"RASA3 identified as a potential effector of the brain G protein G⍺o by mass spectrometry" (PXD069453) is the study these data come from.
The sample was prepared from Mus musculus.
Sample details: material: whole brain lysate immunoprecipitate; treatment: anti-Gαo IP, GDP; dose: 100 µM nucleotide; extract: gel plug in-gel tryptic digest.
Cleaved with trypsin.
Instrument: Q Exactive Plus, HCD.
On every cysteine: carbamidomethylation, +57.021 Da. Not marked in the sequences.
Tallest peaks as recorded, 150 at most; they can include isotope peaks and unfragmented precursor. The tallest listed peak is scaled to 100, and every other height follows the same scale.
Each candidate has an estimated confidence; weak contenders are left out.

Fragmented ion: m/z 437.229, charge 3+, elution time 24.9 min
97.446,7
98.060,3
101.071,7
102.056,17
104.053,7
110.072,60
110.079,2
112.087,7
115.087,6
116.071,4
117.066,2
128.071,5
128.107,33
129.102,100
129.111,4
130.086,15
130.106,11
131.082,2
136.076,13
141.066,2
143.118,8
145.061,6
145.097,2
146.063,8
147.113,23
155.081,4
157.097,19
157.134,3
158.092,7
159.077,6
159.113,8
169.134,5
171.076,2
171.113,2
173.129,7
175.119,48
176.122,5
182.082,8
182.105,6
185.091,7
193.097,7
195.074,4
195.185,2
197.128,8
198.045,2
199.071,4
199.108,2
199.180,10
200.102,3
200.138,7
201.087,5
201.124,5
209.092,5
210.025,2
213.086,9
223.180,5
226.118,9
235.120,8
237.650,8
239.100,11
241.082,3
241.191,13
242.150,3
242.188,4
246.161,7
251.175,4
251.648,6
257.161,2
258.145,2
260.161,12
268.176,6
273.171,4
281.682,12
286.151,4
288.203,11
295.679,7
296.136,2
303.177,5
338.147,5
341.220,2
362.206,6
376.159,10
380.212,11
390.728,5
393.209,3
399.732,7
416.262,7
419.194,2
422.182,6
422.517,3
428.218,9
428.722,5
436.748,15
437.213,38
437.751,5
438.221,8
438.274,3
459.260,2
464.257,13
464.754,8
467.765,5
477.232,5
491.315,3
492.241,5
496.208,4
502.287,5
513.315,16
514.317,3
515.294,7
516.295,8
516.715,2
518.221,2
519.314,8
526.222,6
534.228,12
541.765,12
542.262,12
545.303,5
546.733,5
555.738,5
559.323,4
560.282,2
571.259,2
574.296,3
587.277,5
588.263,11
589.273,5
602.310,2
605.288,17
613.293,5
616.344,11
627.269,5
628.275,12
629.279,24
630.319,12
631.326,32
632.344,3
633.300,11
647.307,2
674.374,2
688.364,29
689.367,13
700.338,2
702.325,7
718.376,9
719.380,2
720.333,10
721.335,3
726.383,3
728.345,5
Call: KRPHASVGTHGY
Confidence: 0.99
Monoisotopic mass: 1308.6687 Da; Share of listed intensity explained: 17%; Taxon: Mus musculus; Observed mass: 1308.665 Da; Order taken from the database: K1-H4, G8-T9
Fragment annotation: 110.072 [imm(H)] | 112.087 [imm(R-NH3)] | 136.076 [imm(Y)] | 182.082 [y1] | 239.100 [y2] | 251.648 [b4-NH3++] | 260.161 [b4++] | 268.176 [b2-NH3] | 295.679 [b5++] | 376.159 [y3] | 380.212 [b7-NH3++] | 467.765 [b9++] | 502.287 [b4-NH3] | 519.314 [b4] | 534.228 [y5] | 633.300 [y6] | 702.325 [y7-H2O] | 720.333 [y7] | 721.335 [y7 isotope]